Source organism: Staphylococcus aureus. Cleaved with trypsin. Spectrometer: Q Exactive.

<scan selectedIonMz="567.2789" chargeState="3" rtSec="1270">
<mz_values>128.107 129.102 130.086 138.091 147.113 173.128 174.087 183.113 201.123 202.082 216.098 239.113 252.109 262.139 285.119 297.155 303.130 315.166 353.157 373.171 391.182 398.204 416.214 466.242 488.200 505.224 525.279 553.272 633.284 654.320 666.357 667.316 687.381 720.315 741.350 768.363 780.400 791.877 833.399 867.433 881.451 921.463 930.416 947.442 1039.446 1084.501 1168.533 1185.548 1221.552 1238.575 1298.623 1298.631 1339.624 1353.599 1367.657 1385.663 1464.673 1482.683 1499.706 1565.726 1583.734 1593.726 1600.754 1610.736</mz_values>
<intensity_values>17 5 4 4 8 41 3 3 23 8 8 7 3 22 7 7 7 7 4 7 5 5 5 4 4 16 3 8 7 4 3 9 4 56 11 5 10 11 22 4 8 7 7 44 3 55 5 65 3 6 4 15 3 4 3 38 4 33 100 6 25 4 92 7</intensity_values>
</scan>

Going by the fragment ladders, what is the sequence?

At charge 3+, a precursor m/z of 567.2789 gives a neutral mass of 1698.815 Da.

Starting from water plus a proton (19.018), the y series reads from the C-terminus:
y1 147.113: +128.095 = K
y2 262.139: +115.026 = D
y3 391.182: +129.043 = E
y4 505.224: +114.042 = N
y5 633.284: +128.060 = Q
y6 720.315: +87.031 = S
y7 833.399: +113.084 = L/I
y8 947.442: +114.043 = N
y9 1084.501: +137.059 = H
y10 1185.548: +101.047 = T
y11 1298.631: +113.083 = L/I
y12 1385.663: +87.032 = S
y13 1499.706: +114.043 = N
y14 1600.754: +101.048 = T
Delta (MH+ - last y): 99.07 = V

b series, reading in from the N-terminus, initial value a proton (1.007):
b2 201.123: +200.116 = a gap that may be L/I + S, or T + V (this step gives no order)
b3 315.166: +114.043 = N
b(n) 867.433: +552.267 = a stretch of undetermined residues

matched_peptide = VTNSITHNISQNEDK; calculated_mass = 1698.817 Da. Note that the steps do not separate L from I.

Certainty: 99%
Peak labels: [(129.102, "y1-H2O"), (130.086, "y1-NH3"), (147.113, "y1"), (173.128, "a2"), (174.087, "NS-CO internal"), (183.113, "b2-H2O"), (201.123, "b2"), (202.082, "NS internal"), (216.098, "TN internal"), (239.113, "TH internal"), (252.109, "HN internal"), (262.139, "y2"), (285.119, "TNS-H2O internal"), (297.155, "b3-H2O"), (303.130, "TNS internal"), (315.166, "b3"), (353.157, "THN internal"), (373.171, "y3-H2O"), (391.182, "y3"), (416.214, "TNSI internal"), (466.242, "ITHN internal"), (488.200, "y4-NH3"), (505.224, "y4"), (633.284, "y5"), (720.315, "y6"), (741.350, "y13-H2O(2+)"), (768.363, "b14-H2O(2+)"), (791.877, "y14-H2O(2+)"), (833.399, "y7"), (867.433, "b8"), (930.416, "y8-NH3"), (947.442, "y8"), (1084.501, "y9"), (1185.548, "y10"), (1298.631, "y11"), (1367.657, "y12-H2O"), (1385.663, "y12"), (1482.683, "y13-NH3"), (1499.706, "y13"), (1583.734, "y14-NH3"), (1600.754, "y14")]